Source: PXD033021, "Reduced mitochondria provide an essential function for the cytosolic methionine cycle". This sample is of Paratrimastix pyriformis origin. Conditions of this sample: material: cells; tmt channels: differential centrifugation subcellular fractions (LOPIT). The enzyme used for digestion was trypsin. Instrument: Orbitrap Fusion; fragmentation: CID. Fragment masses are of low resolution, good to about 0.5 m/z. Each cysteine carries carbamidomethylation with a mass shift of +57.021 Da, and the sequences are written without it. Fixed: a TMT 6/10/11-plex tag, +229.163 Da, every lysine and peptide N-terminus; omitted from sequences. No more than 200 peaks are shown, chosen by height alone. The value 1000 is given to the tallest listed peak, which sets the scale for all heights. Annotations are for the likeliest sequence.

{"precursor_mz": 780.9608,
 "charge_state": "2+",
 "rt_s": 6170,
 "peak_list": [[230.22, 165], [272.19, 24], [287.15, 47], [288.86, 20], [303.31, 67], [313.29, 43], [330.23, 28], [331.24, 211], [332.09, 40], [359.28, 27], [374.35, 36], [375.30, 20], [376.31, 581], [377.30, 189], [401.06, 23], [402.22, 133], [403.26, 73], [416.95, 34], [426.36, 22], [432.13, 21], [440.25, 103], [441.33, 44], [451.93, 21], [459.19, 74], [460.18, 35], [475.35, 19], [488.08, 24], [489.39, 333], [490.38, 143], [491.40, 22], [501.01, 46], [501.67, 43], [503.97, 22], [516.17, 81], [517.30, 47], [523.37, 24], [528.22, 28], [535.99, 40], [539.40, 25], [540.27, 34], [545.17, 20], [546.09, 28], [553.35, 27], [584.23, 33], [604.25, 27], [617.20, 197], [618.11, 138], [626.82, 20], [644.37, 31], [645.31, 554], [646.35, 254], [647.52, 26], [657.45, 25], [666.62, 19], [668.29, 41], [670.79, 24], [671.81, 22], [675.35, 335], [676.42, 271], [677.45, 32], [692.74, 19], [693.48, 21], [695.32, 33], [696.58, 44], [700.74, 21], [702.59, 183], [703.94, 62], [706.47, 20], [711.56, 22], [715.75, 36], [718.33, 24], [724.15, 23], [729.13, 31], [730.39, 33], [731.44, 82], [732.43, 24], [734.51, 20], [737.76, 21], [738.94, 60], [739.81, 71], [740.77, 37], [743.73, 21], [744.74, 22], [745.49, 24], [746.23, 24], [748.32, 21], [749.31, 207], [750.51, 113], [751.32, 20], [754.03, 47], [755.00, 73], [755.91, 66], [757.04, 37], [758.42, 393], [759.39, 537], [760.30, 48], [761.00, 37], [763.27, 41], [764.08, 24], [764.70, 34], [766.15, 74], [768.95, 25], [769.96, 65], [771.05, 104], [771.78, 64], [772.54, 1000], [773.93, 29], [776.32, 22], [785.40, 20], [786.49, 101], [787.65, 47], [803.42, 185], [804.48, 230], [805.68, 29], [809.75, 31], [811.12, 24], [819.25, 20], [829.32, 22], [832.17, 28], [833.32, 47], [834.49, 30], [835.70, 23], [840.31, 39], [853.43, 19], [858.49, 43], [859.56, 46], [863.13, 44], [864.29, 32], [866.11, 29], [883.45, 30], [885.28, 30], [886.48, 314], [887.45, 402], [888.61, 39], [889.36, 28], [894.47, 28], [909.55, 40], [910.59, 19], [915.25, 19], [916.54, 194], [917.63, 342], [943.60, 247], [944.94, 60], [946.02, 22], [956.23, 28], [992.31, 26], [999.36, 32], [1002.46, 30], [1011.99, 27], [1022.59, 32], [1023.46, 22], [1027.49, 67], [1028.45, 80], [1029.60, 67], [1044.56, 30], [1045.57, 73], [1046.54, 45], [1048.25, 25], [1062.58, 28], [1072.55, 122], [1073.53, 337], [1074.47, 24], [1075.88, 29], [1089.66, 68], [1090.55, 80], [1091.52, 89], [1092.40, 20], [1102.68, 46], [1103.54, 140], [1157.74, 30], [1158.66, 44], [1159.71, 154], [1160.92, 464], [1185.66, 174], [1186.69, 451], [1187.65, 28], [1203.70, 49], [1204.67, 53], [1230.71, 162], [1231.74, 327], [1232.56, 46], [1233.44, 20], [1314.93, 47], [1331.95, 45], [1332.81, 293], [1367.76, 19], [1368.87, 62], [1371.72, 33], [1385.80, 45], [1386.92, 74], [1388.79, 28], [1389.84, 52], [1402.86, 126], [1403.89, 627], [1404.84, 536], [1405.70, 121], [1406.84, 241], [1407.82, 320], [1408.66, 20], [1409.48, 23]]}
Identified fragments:
- 376.31: y(1)
- 489.39: y(2)
- 675.35: y(3)
- 803.42: y(4)
- 916.54: y(5)
- 1102.68: y(7)
- 1159.71: y(8)
- 1230.71: y(9)
- 331.24: b(1)
- 402.22: b(2)
- 516.17: b(4)
- 645.31: b(5)
- 758.42: b(6)
- 886.48: b(7)
- 1072.55: b(8)
- 1185.66: b(9)
- 359.28: y(1)-NH3
- 657.45: y(3)-H2O
- 786.49: y(4)-NH3
- 303.31: a(1)
- 374.35: a(2)
- 377.30: y(1) iso1
- 490.38: y(2) iso1
- 646.35: b(5) iso1
- 787.65: y(4)-NH3 iso1
Best match: TAGGEIQWLK (0.99)
Chemical formula: C66[13C]8H119N15[15N]2O19
Calculated mass: 1559.9077 Da
Intensity explained: 26%
Bonds covered: 9 of 9
From protein: Hect e3 ubiquitin (PAPYR_1163, A0ABQ8UUA3)
Location: 201-210
Neutral mass: 1559.907 Da
Order not fixed by the main ion series: none